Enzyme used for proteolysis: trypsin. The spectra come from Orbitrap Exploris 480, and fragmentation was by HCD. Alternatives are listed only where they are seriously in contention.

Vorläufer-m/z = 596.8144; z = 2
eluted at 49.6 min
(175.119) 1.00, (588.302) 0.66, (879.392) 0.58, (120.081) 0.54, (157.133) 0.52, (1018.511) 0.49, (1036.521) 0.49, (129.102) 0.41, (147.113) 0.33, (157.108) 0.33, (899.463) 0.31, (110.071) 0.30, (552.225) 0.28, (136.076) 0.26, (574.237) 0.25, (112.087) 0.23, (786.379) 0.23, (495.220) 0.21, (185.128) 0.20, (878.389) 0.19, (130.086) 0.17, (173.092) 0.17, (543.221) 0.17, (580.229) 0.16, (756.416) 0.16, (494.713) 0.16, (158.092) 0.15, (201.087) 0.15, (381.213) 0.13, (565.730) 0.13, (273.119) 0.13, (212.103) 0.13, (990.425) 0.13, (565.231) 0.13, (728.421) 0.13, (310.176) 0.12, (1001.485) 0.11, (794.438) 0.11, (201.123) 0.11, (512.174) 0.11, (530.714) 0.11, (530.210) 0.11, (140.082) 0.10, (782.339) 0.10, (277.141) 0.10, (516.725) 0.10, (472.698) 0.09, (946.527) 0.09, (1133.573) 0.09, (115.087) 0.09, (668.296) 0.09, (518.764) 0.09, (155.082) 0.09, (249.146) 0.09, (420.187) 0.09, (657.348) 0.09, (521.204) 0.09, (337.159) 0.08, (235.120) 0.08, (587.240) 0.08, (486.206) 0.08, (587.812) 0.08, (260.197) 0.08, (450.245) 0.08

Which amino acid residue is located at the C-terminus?
Arginine, i.e. R.

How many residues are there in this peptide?
A total of 9 residues.

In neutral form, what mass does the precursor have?
From (m/z − 1.00728) × 2 we get 1191.614 Da.

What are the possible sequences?
RHLYSVFDR
Reliability: almost certain

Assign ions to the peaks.
y1 175.119
y6 786.379
y7 899.463
y8 1036.521
y8++ 518.764
b5 657.348
b6 756.416
b8 1018.511
y1-H2O 157.108
y1-NH3 158.092
y2-NH3 273.119
y3-NH3 420.187
b2-NH3 277.141
b8-NH3 1001.485
a6 728.421
precursor-H2O++ 587.812
precursor-NH3++ 588.302
imm H 110.071
imm R-NH3 112.087
imm F 120.081
imm Y 136.076

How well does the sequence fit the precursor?
m/z calculated: 596.8147. Resulting error: -0.5 ppm.

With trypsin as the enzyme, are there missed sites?
The chain stayed uncut after R1, which makes 1.

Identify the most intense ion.
mz=175.119; ion=y1; description=the last residue (R), charge 1+

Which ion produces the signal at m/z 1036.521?
You are looking at y8 at m/z 1036.521, which corresponds to the last 8 residues (HLYSVFDR), charge 1+.